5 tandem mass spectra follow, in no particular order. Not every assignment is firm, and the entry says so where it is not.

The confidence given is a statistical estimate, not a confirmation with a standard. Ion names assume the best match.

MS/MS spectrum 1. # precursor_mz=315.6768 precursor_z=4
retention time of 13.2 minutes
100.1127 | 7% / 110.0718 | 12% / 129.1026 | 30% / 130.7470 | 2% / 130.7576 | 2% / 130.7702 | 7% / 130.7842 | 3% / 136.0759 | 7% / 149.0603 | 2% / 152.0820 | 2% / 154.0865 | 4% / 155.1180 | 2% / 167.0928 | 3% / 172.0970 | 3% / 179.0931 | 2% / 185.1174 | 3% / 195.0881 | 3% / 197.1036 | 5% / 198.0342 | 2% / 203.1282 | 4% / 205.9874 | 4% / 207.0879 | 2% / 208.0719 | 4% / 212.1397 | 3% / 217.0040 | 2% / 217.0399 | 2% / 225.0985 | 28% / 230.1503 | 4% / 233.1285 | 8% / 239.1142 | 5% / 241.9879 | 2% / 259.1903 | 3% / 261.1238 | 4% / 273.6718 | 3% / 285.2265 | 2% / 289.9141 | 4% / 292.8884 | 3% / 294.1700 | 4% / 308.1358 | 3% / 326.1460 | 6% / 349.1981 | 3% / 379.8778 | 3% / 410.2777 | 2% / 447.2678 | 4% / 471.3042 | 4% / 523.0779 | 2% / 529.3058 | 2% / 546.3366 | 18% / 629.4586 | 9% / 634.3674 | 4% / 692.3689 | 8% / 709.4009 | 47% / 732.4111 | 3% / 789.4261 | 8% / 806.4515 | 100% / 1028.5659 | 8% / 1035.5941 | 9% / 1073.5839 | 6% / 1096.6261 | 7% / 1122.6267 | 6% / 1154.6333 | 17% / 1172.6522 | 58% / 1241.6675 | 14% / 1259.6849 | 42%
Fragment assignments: {"y4": 447.2678, "y5 +V": 546.3366, "y5++": 273.6718, "y6 +Y": 709.4009, "y7 +P": 806.4515, "y9 +TK": 1035.5941, "y10 +H": 1172.6522, "b2 +SH": 225.0985, "b3 +T": 326.1460, "y5-NH3": 529.3058, "y6-NH3": 692.3689, "y7-NH3": 789.4261, "y10-H2O": 1154.6333, "b2-H2O": 207.0879, "b3-H2O": 308.1358, "a2": 197.1036, "parent": 1259.6849, "internal-TK-H2O": 212.1397, "internal-TK": 230.1503, "internal-PY-CO": 233.1285, "internal-HT": 239.1142, "internal-PY": 261.1238, "internal-VRSK": 471.3042, "Imm-H": 110.0718, "Imm-Y": 136.0759}
Peptide candidates:
1) SHTKPYVRSKG, firm, 99%

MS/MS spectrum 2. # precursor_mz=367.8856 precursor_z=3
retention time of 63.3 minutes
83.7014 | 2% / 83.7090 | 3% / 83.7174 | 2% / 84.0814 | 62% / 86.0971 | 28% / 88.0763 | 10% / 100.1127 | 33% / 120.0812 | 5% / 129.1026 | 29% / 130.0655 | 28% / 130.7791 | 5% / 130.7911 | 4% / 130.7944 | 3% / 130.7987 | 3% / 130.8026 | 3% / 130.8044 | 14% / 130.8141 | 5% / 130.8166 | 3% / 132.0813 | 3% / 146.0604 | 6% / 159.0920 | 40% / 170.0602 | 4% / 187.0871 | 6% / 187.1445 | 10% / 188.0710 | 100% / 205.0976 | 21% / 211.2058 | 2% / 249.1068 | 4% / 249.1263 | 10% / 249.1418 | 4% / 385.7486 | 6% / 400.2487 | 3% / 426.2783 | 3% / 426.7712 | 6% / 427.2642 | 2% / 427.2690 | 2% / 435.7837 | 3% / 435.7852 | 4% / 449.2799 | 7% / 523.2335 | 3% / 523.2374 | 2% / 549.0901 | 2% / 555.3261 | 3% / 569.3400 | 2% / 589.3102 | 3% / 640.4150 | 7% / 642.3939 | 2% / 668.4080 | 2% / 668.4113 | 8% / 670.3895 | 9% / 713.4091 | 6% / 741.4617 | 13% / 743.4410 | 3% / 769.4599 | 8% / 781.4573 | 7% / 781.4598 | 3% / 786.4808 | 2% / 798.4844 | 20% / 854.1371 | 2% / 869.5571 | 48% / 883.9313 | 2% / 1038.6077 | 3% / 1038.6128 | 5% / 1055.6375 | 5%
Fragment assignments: {"y1 +W": 205.0976, "y4 +REV": 589.3102, "b7": 798.4844, "b8++ +V": 449.2799, "y1-H2O": 187.0871, "b7-NH3": 781.4573, "Imm-K-NH3": 84.0814, "Imm-L/I": 86.0971, "Imm-W": 159.0920}
Peptide candidates:
1) KTIGLREVW, firm, 99%

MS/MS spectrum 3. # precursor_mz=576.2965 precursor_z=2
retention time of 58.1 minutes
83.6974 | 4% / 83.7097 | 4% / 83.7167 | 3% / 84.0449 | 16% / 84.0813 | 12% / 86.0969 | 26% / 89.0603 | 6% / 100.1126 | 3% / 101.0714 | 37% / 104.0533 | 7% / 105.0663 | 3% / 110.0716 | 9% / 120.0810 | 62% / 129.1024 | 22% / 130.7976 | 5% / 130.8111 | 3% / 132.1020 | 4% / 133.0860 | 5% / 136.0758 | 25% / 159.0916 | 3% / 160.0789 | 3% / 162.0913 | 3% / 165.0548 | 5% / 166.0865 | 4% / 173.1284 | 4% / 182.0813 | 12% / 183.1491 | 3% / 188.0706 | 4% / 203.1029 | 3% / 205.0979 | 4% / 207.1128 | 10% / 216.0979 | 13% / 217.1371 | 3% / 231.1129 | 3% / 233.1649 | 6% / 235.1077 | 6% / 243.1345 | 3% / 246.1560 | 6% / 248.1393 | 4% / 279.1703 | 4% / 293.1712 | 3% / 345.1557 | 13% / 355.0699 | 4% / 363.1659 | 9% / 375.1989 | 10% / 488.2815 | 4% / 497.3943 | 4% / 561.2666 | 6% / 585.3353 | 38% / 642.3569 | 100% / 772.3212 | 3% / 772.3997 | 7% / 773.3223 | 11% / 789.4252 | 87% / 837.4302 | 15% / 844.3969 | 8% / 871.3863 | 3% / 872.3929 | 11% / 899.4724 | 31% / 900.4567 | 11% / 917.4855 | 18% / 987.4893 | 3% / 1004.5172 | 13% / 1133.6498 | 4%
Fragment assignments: {"y2 +RA": 246.1560, "y3 +E": 375.1989, "y4 +I": 488.2815, "y5 +P": 585.3353, "y5++": 293.1712, "y6 +G": 642.3569, "y7 +F": 789.4252, "y8 +Q": 917.4855, "y9 +S": 1004.5172, "b2 +FS": 235.1077, "b3 +Q": 363.1659, "y7-NH3": 772.3997, "y8-H2O": 899.4724, "y8-NH3": 900.4567, "y9-NH3": 987.4893, "b3-H2O": 345.1557, "a2": 207.1128, "internal-FG": 205.0979, "internal-SQ": 216.0979, "internal-IE": 243.1345, "Imm-E-H2O": 84.0449, "Imm-L/I": 86.0969, "Imm-Q": 101.0714, "Imm-F": 120.0810}
Peptide candidates:
1) FSQFGPIERA, firm, 99%

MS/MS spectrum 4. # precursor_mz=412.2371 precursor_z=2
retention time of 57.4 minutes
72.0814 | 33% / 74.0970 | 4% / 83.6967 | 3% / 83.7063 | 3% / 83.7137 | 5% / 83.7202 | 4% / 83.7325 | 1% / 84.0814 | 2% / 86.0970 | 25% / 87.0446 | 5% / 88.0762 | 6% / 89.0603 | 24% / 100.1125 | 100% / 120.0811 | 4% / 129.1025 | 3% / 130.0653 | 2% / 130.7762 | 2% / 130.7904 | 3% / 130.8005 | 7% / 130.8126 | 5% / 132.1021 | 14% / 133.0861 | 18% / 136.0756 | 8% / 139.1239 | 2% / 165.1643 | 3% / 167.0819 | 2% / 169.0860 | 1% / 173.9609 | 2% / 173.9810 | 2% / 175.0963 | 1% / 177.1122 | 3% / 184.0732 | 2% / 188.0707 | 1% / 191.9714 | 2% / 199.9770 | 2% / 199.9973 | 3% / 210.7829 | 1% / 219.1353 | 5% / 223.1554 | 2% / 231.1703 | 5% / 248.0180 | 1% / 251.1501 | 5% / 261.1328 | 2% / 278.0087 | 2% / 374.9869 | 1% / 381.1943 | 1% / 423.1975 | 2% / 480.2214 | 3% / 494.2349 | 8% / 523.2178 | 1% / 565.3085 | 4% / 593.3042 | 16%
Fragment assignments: {"y1 +I": 132.1021, "y2 +V": 231.1703, "b2 +HI": 251.1501, "b4 +GD": 423.1975, "b5 +A": 494.2349, "b6 +V": 593.3042, "a2": 223.1554, "a6": 565.3085, "Imm-V": 72.0814, "Imm-L/I": 86.0970}
Peptide candidates:
1) HIGDAVVI, good, 85%

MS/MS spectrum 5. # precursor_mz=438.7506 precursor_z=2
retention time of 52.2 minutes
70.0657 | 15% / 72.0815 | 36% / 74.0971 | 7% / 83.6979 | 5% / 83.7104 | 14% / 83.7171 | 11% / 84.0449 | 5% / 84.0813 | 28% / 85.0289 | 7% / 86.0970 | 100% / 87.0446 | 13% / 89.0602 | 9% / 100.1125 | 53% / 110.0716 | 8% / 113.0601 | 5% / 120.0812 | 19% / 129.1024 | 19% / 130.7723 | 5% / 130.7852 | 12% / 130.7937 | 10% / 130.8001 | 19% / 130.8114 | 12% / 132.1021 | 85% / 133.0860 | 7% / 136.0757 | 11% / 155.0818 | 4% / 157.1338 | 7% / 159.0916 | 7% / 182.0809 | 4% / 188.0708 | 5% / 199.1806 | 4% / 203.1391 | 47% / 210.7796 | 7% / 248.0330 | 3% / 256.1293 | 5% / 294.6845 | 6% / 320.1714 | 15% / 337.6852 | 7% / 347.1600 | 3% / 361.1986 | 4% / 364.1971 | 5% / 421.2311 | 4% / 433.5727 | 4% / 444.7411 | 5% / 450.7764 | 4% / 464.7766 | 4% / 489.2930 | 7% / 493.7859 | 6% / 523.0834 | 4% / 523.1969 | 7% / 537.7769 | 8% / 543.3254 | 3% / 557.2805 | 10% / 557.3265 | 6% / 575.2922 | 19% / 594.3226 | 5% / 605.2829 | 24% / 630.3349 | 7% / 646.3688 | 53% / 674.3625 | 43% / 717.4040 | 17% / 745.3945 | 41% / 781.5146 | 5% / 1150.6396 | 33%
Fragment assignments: {"y1 +L": 132.1021, "y2 +A": 203.1391, "y6": 557.3265, "b2 +YR": 320.1714, "b5 +PGT": 575.2922, "b6 +V": 674.3625, "b6++": 337.6852, "b7 +A": 745.3945, "b5-H2O": 557.2805, "b7-H2O++": 364.1971, "a6": 646.3688, "a7": 717.4040, "internal-PG": 155.0818, "internal-PGT": 256.1293, "Imm-P": 70.0657, "Imm-V": 72.0815, "Imm-L/I": 86.0970, "Imm-Y": 136.0757}
Peptide candidates:
1) YRPGTVAL, tentative, 60%

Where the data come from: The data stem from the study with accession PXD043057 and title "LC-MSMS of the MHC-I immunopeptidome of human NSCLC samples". Taxon: Homo sapiens. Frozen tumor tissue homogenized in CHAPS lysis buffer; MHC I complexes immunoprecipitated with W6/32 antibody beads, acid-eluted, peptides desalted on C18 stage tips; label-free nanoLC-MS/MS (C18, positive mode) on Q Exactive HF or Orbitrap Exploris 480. Digestion protocol: none (no protease).